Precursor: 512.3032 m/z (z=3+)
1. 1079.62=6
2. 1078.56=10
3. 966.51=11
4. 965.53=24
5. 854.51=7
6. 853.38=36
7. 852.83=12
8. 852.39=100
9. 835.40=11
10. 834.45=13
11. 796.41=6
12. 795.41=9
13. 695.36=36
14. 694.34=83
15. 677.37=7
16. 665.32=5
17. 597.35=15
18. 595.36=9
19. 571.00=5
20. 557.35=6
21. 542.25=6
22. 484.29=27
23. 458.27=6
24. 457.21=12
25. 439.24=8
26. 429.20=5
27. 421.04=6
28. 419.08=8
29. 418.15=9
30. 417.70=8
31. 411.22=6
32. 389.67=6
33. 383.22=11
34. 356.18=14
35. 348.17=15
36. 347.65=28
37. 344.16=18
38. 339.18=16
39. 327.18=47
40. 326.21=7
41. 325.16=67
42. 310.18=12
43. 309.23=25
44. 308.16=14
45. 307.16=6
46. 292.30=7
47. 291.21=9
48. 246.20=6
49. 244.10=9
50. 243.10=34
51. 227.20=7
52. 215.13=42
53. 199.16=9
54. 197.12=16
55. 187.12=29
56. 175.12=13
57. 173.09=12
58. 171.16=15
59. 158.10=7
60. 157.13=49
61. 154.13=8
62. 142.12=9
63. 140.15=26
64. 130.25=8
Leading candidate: ITLELIGTPLTHAR (confidence 99%)
Molecular formula: C69H119N19O20 | Monoisotopic mass: 1533.8879 Da | Matched intensity: 55% | Backbone bonds with an ion: 11 of 13 | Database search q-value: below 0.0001 | Protein: FAD dependent oxidoreductase (Tery_3278, Q10ZD4) | Position in protein: 420-433 | Organism: Trichodesmium erythraeum | Precursor neutral mass: 1533.888 Da | Stretches of unproven order: I1-T2, L3-E4
Assigned peaks: 175.12 y1+ +R | 246.20 y2+ +A | 383.22 y3+ +H | 484.29 y4+ +T | 243.10 y4++ | 597.35 y5+ +L | 694.34 y6+ +P | 347.65 y6++ | 795.41 y7+ +T | 852.39 y8+ +G | 965.53 y9+ +I | 1078.56 y10+ +L | 215.13 b2+ +IT | 457.21 b4+ +LE | 157.13 y1-H2O+ | 677.37 y6-NH3+ | 834.45 y8-H2O+ | 417.70 y8-H2O++ | 595.36 y11-H2O++ | 197.12 b2-H2O+ | 439.24 b4-H2O+ | 665.32 b6-H2O+ | 187.12 a2+ | 695.36 y6+ isotope | 966.51 y9+ isotope | 1079.62 y10+ isotope

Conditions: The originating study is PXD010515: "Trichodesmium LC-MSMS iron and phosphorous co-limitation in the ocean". The sample was sourced from Trichodesmium erythraeum IMS101. Conditions of this sample: strain: IMS101. Proteins were proteolysed with trypsin. Acquired on Orbitrap Fusion. Low-resolution MS/MS; allow 0.5 m/z on fragment masses.